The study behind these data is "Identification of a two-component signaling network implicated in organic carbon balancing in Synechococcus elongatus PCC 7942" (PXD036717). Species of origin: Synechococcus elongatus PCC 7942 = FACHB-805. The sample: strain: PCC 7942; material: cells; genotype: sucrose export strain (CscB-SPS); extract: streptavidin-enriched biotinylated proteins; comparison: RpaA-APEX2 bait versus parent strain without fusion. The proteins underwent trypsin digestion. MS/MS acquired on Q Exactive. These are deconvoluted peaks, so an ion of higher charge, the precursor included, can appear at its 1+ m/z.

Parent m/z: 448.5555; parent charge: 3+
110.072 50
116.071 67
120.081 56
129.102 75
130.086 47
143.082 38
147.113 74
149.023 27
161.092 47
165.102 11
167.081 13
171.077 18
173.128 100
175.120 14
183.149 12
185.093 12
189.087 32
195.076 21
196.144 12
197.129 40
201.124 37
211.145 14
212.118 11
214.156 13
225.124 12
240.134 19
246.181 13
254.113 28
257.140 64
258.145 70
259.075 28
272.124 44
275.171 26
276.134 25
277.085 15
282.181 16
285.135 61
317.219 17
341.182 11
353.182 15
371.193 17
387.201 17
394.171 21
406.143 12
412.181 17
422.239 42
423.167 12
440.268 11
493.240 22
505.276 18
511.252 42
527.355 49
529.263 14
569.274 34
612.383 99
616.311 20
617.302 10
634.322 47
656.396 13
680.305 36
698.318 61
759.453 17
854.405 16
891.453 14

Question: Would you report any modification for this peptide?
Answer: Yes. What should be reported: oxidation on M9.

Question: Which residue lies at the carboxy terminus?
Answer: Lysine (K)

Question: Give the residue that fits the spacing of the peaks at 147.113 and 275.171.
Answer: With a residue mass of 128.059, glutamine (Q) matches the gap of 128.058.

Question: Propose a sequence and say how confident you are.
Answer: STTVTGVEM(+15.99)FQK
Est. probability: 0.99

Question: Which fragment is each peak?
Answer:
120.081 imm. F
129.102 y1-H2O
130.086 y1-NH3
147.113 y1
161.092 a2
171.077 b2-H2O
189.087 b2
258.145 y2-NH3
272.124 b3-H2O
275.171 y2
371.193 b4-H2O
422.239 y3
423.167 int. M(+15.99)FQ
505.276 y4-CH4SO
529.263 b6-H2O
569.274 y4
634.322 y5-CH4SO
680.305 y5-H2O
698.318 y5
854.405 y7
891.453 y8-CH4SO

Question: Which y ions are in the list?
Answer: y1, y2, y3, y4, y5 and y7.

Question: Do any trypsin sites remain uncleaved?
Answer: No site was missed.

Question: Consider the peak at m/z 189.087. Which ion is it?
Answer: At m/z 189.087 the ion is b2, which denotes the first 2 residues (ST), charge 1+.

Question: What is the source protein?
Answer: Elongation factor Tu (tuf, P33171), residues 263 to 274.